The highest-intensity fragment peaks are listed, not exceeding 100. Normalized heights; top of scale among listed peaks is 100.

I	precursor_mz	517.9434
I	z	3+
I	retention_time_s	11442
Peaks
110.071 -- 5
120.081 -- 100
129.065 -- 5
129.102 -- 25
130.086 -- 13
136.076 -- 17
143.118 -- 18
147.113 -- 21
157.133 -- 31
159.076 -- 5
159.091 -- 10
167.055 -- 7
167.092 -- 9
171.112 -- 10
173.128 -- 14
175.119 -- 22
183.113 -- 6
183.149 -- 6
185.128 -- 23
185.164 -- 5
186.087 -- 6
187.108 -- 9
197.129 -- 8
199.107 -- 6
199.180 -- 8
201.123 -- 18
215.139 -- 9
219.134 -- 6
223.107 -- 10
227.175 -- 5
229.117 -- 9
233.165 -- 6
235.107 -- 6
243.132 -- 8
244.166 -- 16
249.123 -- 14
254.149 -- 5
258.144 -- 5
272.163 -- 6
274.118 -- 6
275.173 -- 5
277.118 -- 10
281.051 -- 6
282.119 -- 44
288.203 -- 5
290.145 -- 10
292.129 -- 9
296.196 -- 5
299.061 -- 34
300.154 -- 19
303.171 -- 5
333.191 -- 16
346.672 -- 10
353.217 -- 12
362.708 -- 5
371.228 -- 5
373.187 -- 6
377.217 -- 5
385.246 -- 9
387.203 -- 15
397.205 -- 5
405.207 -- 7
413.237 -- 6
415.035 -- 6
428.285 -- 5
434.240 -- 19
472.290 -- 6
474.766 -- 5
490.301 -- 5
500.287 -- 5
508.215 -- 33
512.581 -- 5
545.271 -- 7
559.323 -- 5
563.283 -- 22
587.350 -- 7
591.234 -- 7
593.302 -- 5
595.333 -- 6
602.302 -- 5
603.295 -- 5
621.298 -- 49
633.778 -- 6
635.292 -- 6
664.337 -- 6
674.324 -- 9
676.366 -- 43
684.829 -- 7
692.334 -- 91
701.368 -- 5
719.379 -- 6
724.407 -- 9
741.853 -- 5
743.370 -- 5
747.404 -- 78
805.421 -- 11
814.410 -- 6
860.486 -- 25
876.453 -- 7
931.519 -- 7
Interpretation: H[Carbamidomethyl]SPELAIALETWK
Chance of being right: 0.50
Alternative assignments: [Carbamidomethyl]-HSPELAIALETWK (0.20)
Localization is not certain.
Neutral mass: 1550.808 Da
Ion assignments for the leading candidate: 147.11 y(1), 333.19 y(2), 434.24 y(3), 563.28 y(4), 676.37 y(5), 747.40 y(6), 860.49 y(7), 931.52 y(8), 282.12 b(2), 508.22 b(4), 621.30 b(5), 692.33 b(6), 346.67 b(6)^2, 805.42 b(7), 876.45 b(8), 129.10 y(1)-18, 130.09 y(1)-17, 545.27 y(4)-18, 603.30 b(5)-18, 674.32 b(6)-18, 167.09 a(1), 593.30 a(5), 664.34 a(6), 157.13 int LA-28, 185.13 int LA, 215.14 int EL-28, 243.13 int EL, 110.07 H immonium, 159.09 W immonium

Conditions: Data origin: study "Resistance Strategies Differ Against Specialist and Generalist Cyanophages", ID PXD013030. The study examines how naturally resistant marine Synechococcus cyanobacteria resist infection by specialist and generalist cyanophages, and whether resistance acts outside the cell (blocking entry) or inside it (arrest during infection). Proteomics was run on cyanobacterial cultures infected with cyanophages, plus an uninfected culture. Recorded for this sample: organism: Synechococcus; treatment: cyanophage infection. The protease used was trypsin. Fragment spectra were generated by HCD and measured on Q Exactive.